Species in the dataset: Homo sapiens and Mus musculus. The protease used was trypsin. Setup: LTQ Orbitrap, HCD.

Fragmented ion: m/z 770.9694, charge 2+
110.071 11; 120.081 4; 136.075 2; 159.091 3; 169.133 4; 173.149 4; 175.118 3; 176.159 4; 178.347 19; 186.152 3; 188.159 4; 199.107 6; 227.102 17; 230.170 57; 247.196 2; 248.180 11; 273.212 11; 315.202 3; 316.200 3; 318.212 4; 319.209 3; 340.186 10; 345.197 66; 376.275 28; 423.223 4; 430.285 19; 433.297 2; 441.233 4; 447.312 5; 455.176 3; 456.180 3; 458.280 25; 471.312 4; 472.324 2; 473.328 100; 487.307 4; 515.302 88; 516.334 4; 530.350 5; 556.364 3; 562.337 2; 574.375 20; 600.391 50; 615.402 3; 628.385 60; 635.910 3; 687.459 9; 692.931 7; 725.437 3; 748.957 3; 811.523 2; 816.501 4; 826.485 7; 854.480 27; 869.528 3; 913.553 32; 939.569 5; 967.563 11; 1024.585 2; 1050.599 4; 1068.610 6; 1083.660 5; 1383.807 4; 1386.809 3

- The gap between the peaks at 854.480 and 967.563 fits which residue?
  The residue mass of leucine or isoleucine (L/I) is 113.084, which matches the gap of 113.083.

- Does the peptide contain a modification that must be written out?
  Yes, record a TMT 6/10/11-plex tag on the N-terminus and a TMT 6/10/11-plex tag on K10.

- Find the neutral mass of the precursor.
  First m/z − 1.00728, then × 2: 1539.924 Da.

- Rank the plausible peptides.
    (tmt)-DIGLPEITPK(tmt) (prob. 99%)

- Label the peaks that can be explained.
  199.107 = int TP; 227.102 = int PE; 230.170 = cleaved tag; 340.186 = int LPE; 345.197 = b1; 376.275 = y1; 430.285 = a2; 441.233 = int PEIT; 458.280 = b2; 473.328 = y2; 487.307 = a3; 515.302 = b3; 556.364 = y3-H2O; 574.375 = y3; 600.391 = a4; 628.385 = b4; 687.459 = y4; 725.437 = b5; 816.501 = y5; 826.485 = a6; 854.480 = b6; 913.553 = y6; 939.569 = a7; 967.563 = b7; 1050.599 = b8-H2O; 1068.610 = b8; 1083.660 = y8

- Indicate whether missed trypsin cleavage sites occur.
  No.

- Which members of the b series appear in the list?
  b1, b2, b3, b4, b5, b6, b7 and b8.

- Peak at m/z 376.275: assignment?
  m/z 376.275, ion y1, the last residue (K), charge 1+.